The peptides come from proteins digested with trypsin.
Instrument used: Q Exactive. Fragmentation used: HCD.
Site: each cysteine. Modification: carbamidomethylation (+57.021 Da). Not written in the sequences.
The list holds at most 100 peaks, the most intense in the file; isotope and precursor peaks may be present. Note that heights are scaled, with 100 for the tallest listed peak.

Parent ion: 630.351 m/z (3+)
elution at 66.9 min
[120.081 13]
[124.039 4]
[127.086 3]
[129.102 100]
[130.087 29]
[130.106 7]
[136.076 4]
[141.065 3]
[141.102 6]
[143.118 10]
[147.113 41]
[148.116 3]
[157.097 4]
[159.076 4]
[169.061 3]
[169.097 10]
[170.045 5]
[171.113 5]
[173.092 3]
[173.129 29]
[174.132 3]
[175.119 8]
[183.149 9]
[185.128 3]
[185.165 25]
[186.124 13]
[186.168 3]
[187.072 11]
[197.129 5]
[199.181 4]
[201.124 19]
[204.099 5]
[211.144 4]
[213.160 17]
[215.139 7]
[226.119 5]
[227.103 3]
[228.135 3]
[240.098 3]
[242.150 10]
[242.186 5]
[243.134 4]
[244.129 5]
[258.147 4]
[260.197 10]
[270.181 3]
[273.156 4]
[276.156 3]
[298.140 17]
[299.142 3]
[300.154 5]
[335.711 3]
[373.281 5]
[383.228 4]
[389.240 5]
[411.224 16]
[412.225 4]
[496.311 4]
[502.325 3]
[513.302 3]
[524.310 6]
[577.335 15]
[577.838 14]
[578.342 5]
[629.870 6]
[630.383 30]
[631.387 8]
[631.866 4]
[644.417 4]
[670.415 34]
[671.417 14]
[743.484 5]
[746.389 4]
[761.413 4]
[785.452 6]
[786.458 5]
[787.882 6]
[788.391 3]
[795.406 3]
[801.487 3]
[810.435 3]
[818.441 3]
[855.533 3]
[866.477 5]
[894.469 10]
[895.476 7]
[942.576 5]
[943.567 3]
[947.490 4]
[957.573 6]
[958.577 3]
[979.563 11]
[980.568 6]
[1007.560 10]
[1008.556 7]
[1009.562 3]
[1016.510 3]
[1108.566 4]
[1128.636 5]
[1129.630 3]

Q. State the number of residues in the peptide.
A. A total of 18 residues.

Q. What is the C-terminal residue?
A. Lysine (K)

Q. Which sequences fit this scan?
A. VGIKDTFGESGKPAELLK
How sure: very strong, 99%

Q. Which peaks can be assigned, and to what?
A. 120.08: imm. F | 129.10: a2 | 130.09: y1-NH3 | 130.11: a2 isotope | 141.10: int(PA-CO) | 143.12: int(GI-CO) | 147.11: y1 | 148.12: y1 isotope | 157.10: b2 | 159.08: int(GE-CO) | 169.06: int(GE-H2O) | 169.10: int(PA) | 171.11: int(GI) | 186.12: int(GK) | 187.07: int(GE) | 215.14: int(EL-CO) | 242.19: a3 | 243.13: int(EL) | 244.13: int(KD) | 260.20: y2 | 270.18: b3 | 273.16: int(SGK) | 298.14: int(PAE) | 299.14: int(PAE) isotope | 335.71: y6++ | 373.28: y3 | 411.22: int(PAEL) | 412.23: int(PAEL) isotope | 502.33: y4 | 513.30: b5 | 524.31: int(PAELL) | 670.42: y6 | 671.42: y6 isotope | 746.39: y14++ | 761.41: b7 | 810.44: y15++ | 818.44: b8 | 855.53: y8 | 947.49: b9 | 1016.51: b10-H2O | 1128.64: y11 | 1129.63: y11 isotope

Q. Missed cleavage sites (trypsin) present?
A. missed=1; after K4.

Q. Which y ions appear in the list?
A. y1, y2, y3, y4, y6, y8, y11, y14 and y15.

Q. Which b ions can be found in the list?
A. b2, b3, b5, b7, b8 and b9.